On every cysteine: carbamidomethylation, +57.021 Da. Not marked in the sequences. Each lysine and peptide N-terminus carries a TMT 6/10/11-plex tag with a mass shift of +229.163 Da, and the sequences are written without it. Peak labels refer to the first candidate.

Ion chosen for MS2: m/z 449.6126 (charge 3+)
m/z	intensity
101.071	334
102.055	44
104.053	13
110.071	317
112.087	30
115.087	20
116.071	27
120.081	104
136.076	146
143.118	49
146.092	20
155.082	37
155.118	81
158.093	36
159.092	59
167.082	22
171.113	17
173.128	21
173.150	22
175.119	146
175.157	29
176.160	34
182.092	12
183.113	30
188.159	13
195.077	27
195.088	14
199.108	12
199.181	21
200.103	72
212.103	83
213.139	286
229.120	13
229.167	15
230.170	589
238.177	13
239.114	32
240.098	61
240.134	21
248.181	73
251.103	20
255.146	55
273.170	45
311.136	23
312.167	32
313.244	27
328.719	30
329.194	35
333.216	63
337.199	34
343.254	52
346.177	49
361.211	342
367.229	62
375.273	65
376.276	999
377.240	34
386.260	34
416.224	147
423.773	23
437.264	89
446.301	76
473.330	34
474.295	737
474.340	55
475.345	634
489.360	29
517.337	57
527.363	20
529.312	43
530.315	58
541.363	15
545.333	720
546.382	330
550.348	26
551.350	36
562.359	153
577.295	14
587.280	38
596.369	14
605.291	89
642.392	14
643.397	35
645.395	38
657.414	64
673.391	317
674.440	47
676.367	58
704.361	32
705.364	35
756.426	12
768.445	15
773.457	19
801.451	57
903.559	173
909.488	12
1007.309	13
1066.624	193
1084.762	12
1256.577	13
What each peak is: 101.07: Imm-Q, 104.05: Imm-M, 143.12: internal AV-CO, 171.11: internal AV, 200.10: internal AQ, 230.17: cleaved tag, 238.18: y2++, 333.22: a1, 361.21: b1, 376.28: y1, 446.30: a2, 474.30: b2, 475.35: y2, 517.34: a3, 545.33: b3, 546.38: y3, 645.40: a4, 657.41: y4-NH3, 673.39: b4, 674.44: y4, 773.46: a5, 801.45: b5
Assignment: MLAQQAVK
Conf.: 0.99
Chemical formula: C54[13C]8H109N13[15N]2O15S | Intensity explained: 58% | From protein: Dolichyl-diphosphooligosaccharide--protein glycosyltransferase subunit 2 (RPN2, P04844) | Taxon: Homo sapiens | Order not fixed by the main ion series: none

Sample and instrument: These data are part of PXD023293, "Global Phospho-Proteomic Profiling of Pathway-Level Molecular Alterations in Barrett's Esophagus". Organism(s): Homo sapiens. Experimental condition: material: esophageal biopsy; multiplexed: Barrett's esophagus, paired adjacent normal and non-Barrett's control biopsies. Protease used: trypsin. MS used: Q Exactive HF-X. Fragments with a clear isotope pattern were recalculated as singly charged ions.